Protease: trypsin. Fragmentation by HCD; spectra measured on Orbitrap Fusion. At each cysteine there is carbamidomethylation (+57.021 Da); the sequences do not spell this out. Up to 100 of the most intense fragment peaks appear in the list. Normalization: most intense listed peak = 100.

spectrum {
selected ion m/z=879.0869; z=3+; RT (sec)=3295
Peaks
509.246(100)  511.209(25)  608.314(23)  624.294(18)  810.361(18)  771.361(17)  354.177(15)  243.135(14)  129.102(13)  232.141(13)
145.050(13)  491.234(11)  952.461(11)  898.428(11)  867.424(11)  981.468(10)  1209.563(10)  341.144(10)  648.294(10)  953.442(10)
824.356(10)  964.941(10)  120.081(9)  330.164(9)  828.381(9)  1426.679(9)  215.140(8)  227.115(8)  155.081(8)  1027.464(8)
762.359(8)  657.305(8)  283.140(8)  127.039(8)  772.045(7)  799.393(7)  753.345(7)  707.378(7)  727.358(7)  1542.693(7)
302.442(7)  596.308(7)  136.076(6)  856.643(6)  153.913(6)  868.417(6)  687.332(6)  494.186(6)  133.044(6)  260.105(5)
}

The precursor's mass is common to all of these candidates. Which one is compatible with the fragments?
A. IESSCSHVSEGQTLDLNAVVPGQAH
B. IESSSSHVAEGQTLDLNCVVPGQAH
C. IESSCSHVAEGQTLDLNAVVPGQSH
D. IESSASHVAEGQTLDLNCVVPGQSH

The answer is IESSSSHVAEGQTLDLNCVVPGQAH, option B.

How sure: confident
What each peak is:
mz,ion
133.044,imm(C(cam))
155.081,internal PG
215.140,a2+
227.115,y2+
243.135,b2+
260.105,internal CV
283.140,internal PGQ
330.164,b3+
354.177,internal PGQA
491.234,y9++
509.246,y5+
608.314,y6+
648.294,b13-H2O++
657.305,b13++
707.378,y7+
762.359,b15-H2O++
771.361,b15++
867.424,y8+
898.428,b9+
964.941,b18++
981.468,y9+
1027.464,b10+
1209.563,y11+
1426.679,b14+